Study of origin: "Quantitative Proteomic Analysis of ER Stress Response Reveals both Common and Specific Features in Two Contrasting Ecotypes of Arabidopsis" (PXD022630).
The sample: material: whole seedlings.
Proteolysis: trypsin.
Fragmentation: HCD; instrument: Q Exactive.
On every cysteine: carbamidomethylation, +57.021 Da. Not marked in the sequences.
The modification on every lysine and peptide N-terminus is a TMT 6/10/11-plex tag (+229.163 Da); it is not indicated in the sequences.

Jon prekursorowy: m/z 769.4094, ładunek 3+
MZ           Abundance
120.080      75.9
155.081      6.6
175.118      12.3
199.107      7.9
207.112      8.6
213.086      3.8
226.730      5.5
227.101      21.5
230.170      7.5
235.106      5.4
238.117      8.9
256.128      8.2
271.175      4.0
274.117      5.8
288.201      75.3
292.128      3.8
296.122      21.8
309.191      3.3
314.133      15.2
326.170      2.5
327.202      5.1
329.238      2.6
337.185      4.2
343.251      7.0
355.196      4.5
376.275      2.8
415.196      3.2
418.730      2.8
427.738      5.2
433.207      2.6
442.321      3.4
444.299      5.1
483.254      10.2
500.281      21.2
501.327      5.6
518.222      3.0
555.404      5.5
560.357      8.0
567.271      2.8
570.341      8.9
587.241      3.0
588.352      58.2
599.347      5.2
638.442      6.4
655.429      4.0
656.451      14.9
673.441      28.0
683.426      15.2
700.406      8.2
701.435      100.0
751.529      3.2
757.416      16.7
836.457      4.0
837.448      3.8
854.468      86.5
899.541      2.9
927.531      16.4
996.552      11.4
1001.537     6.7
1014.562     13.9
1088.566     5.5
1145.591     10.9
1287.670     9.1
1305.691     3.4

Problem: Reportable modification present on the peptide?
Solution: None to report.

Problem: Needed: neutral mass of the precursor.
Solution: In daltons, 2305.206, from (m/z − 1.00728) × 3.

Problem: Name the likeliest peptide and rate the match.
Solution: LTGSIPESFGSFPGTVPDLR (prob. 0.99)

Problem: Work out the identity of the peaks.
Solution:
120.080	imm F
155.081	int PG
175.118	y1
199.107	int PE-CO
207.112	int SF-CO
213.086	int PD
227.101	int PE
230.170	intact tag
235.106	int SF
238.117	int PGT-H2O
256.128	int PGT
271.175	y2-NH3
274.117	int SFG-H2O
288.201	y2
292.128	int SFG
296.122	int PES-H2O
314.133	int PES
326.170	int PDL
343.251	b1
355.196	int GSIP
418.730	y8-H2O++
427.738	y8++
444.299	b2
483.254	y4-NH3
500.281	y4
518.222	int PESFG
560.357	a4
567.271	int PGTVPD
570.341	b4-H2O
588.352	b4
599.347	y5
673.441	a5
683.426	b5-H2O
701.435	b5
757.416	y7
836.457	y8-H2O
837.448	y8-NH3
854.468	y8
899.541	a7
927.531	b7
996.552	b8-H2O
1001.537	y9
1014.562	b8
1088.566	y10
1145.591	y11
1287.670	b11-H2O
1305.691	b11

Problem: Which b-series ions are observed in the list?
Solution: b1, b2, b4, b5, b7, b8 and b11.

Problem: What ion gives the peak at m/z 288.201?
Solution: m/z 288.201 is identified as y2, representing the last 2 residues (LR), charge 1+.

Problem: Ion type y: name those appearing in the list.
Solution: y1, y2, y4, y5, y7, y8, y9, y10 and y11.